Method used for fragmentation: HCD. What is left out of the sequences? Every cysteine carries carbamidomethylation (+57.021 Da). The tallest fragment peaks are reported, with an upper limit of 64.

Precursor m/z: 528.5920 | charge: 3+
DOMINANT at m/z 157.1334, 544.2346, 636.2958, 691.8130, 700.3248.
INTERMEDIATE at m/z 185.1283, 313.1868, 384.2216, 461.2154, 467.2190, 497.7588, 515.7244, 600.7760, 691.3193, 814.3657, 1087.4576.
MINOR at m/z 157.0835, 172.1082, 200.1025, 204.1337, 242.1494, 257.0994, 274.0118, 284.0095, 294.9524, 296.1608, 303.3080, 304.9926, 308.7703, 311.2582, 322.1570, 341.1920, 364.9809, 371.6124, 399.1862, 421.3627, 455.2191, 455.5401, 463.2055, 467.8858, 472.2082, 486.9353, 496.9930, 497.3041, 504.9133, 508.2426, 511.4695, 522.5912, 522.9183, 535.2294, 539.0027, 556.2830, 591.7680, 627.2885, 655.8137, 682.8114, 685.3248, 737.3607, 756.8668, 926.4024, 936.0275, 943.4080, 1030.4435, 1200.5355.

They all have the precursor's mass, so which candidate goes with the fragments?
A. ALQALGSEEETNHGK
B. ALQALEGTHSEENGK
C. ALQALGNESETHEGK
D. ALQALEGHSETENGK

Option A, ALQALGSEEETNHGK.

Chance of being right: 0.99
Labelled peaks: 157.1334 -> a2; 172.1082 -> internal QA-CO; 185.1283 -> b2; 200.1025 -> internal QA; 204.1337 -> y2; 242.1494 -> internal LQ; 296.1608 -> b3-NH3; 313.1868 -> b3; 341.1920 -> y3; 384.2216 -> b4; 463.2055 -> y8-H2O 2+; 467.2190 -> y13 3+; 472.2082 -> y8 2+; 497.3041 -> b5; 504.9133 -> y14 3+; 515.7244 -> y9 2+; 522.5912 -> parent-H2O 3+; 522.9183 -> parent-NH3 3+; 535.2294 -> y10-H2O 2+; 544.2346 -> y10 2+; 556.2830 -> y5; 591.7680 -> y11-H2O 2+; 600.7760 -> y11 2+; 627.2885 -> y12-H2O 2+; 636.2958 -> y12 2+; 685.3248 -> y6; 691.3193 -> y13-H2O 2+; 691.8130 -> y13-NH3 2+; 700.3248 -> y13 2+; 756.8668 -> y14 2+; 814.3657 -> y7; 943.4080 -> y8; 1030.4435 -> y9; 1087.4576 -> y10; 1200.5355 -> y11